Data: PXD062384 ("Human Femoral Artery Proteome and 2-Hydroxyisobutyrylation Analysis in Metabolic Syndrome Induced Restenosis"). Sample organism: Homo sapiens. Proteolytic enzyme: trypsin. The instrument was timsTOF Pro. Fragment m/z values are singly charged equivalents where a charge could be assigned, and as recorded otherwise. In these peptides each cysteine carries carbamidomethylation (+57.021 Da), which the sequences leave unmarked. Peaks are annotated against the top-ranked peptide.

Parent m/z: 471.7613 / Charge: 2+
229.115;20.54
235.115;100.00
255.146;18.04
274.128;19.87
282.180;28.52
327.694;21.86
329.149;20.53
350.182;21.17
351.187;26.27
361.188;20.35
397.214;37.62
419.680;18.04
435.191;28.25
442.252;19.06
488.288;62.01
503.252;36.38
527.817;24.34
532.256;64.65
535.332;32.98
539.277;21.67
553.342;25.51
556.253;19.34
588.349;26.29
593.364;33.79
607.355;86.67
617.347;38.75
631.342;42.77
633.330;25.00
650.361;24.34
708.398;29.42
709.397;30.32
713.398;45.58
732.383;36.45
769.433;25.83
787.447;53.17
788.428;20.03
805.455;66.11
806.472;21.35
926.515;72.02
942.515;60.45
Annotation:
ion	m/z
b2	235.115
PLA internal	282.180
y4	397.214
PTPLAL internal	593.364
y6	607.355
b6	617.347
y7	708.398
b8-H2O	769.433
b8	787.447
y8	805.455
p	942.515
Interpretation: HPTPLALGH 99%
Modifications: none | Monoisotopic mass: 941.5083 Da | Precursor error: -0.3 ppm | Protein match: Basement membrane-specific heparan sulfate proteoglycan core protein (HSPG2, P98160) | Cleavage: one end was not made by the enzyme | Residues whose order the peaks leave open: P4-L5, L7-G8